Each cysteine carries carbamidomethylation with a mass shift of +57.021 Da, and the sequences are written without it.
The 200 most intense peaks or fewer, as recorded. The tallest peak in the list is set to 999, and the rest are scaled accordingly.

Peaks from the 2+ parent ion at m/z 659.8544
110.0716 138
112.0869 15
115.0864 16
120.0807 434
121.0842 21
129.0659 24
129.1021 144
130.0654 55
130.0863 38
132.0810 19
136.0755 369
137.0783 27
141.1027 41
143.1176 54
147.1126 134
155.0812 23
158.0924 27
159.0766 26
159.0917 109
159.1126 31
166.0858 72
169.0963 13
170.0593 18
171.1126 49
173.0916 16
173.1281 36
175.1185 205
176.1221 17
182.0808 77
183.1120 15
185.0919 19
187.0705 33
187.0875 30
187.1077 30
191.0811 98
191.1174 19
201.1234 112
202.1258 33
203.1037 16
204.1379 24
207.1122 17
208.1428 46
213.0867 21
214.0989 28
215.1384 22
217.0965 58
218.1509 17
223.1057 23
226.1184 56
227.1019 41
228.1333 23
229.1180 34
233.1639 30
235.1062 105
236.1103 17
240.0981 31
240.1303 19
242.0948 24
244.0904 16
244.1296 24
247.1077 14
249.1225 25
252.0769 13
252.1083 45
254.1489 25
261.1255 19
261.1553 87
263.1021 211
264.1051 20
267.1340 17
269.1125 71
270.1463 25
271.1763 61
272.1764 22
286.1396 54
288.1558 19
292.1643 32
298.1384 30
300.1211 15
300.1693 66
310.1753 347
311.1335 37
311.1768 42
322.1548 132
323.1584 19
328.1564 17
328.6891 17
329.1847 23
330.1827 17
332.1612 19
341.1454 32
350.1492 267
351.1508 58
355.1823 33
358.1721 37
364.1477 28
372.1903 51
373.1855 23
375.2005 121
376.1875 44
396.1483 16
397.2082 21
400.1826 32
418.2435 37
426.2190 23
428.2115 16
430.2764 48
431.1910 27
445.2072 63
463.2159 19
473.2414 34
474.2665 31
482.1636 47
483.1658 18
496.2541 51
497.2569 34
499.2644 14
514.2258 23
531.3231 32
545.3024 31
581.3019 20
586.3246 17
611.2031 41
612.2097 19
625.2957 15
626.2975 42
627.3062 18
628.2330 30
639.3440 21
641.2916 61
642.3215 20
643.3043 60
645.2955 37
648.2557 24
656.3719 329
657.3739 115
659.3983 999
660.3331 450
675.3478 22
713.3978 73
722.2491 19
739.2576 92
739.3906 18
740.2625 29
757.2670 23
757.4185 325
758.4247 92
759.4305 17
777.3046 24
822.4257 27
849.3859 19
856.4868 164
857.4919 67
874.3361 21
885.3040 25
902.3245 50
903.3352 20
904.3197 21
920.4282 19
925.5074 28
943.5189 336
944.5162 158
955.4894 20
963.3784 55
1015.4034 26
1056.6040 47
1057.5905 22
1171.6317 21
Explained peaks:
m/z 175.1185: y1 +R
m/z 430.2764: y4 +LAA
m/z 656.3719: y6 +PE
m/z 328.6891: y6²⁺
m/z 757.4185: y7 +T
m/z 856.4868: y8 +V
m/z 943.5189: y9 +S
m/z 1056.6040: y10 +I
m/z 1171.6317: y11 +D
m/z 263.1021: b2 +FD
m/z 376.1875: b3 +I
m/z 463.2159: b4 +S
m/z 158.0924: y1-NH3
m/z 300.1693: y3-NH3
m/z 639.3440: y6-NH3
m/z 925.5074: y9-H2O
m/z 358.1721: b3-H2O
m/z 445.2072: b4-H2O
m/z 235.1062: a2
m/z 270.1463: internal-SVT-H2O
m/z 288.1558: internal-SVT
m/z 112.0869: imm R-NH3
m/z 120.0807: imm F
m/z 121.0842: imm F isotope
m/z 176.1221: y1 isotope
m/z 236.1103: a2 isotope
m/z 264.1051: b2 isotope
m/z 657.3739: y6 isotope
m/z 758.4247: y7 isotope
m/z 759.4305: y7 2nd isotope
m/z 857.4919: y8 isotope
m/z 944.5162: y9 isotope
First choice: FDISVTPELAAR - almost certain
Modifications: none
Molecular formula: C59H95N15O19
Theoretical neutral mass: 1317.6929 Da
Error: +1.0 ppm
Share of listed intensity explained: 30%
Precursor neutral mass: 1317.694 Da
Order taken from the database: P7-E8, L9-A11

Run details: The peptides result from digestion with trypsin. The instrument in this experiment was Q Exactive; ions were fragmented by HCD.